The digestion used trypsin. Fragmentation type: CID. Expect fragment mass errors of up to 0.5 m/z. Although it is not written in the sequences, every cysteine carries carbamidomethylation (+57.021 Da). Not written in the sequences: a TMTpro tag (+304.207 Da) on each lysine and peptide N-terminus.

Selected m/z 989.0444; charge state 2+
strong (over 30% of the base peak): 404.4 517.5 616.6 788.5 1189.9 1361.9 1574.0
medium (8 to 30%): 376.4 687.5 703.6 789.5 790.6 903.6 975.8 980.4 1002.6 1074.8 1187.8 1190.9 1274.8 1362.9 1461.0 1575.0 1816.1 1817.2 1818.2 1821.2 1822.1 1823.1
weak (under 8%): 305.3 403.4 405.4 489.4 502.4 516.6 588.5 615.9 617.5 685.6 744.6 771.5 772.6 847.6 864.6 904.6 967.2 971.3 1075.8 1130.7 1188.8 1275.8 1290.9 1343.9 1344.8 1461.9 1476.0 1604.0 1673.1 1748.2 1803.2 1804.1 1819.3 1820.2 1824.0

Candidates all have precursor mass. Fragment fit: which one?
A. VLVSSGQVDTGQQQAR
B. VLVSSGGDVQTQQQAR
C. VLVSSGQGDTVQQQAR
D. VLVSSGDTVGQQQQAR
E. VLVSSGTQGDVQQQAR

A: VLVSSGQVDTGQQQAR. How many b and y ions does each candidate match? 24 for A, 17 for B, 18 for C, 16 for D and 16 for E.

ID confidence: 99%
Fragment annotation: 376.4 (a1); 404.4 (b1); 405.4 (b1 isotope); 489.4 (a2); 502.4 (y4); 517.5 (b2); 588.5 (a3); 616.6 (b3); 617.5 (b3 isotope); 685.6 (b4-H2O); 687.5 (y6); 703.6 (b4); 771.5 (y7-NH3); 772.6 (b5-H2O); 788.5 (y7); 789.5 (y7 isotope); 847.6 (b6); 903.6 (y8); 904.6 (y8 isotope); 975.8 (b7); 980.4 (precursor-H2O++); 1002.6 (y9); 1074.8 (b8); 1075.8 (b8 isotope); 1130.7 (y10); 1187.8 (y11); 1188.8 (y11 isotope); 1189.9 (b9); 1190.9 (b9 isotope); 1274.8 (y12); 1275.8 (y12 isotope); 1290.9 (b10); 1343.9 (y13-H2O); 1344.8 (y13-NH3); 1361.9 (y13); 1362.9 (y13 isotope); 1461.0 (y14); 1461.9 (y14 isotope); 1476.0 (b12); 1574.0 (y15); 1575.0 (y15 isotope); 1604.0 (b13); 1803.2 (b15); 1804.1 (b15 isotope)